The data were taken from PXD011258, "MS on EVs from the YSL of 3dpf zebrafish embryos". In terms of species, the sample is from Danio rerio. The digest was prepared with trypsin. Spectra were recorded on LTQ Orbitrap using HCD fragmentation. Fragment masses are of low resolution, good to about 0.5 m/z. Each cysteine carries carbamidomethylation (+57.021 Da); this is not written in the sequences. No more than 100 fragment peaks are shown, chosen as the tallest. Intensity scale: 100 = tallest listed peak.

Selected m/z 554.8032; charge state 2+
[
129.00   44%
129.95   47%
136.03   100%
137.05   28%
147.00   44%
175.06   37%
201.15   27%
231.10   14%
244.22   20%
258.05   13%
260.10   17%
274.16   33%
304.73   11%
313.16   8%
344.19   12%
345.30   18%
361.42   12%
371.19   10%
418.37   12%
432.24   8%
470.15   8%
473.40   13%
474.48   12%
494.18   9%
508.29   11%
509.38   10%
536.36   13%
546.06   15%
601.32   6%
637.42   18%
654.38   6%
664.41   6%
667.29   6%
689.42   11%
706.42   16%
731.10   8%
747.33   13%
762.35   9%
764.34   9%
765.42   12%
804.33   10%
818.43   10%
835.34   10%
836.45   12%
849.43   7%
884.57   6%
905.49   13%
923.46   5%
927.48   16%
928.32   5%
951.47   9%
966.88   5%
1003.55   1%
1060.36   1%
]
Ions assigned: 147.00 y1 +K; 260.10 y2 +L; 361.42 y3 +T; 508.29 y4 +F; 764.34 y6 +QK; 835.34 y7 +A; 418.37 y7^2; 274.16 b3 +SGE; 345.30 b4 +A; 473.40 b5 +Q; 601.32 b6 +K; 849.43 b8 +FT; 129.00 y1-18; 1003.55 y9-18; 546.06 prec-18^2
Likeliest peptide: SGEAQKFTLK
Confidence: secure, 99%
Other contenders: none close
Mods: none | Chemical formula: C49H81N13O16 | Calculated monoisotopic mass: 1107.5924 Da | Precursor error: -0.5 ppm | Explained intensity: 30% | Precursor neutral mass: 1107.592 Da | Order not fixed by the main ion series: S1-E3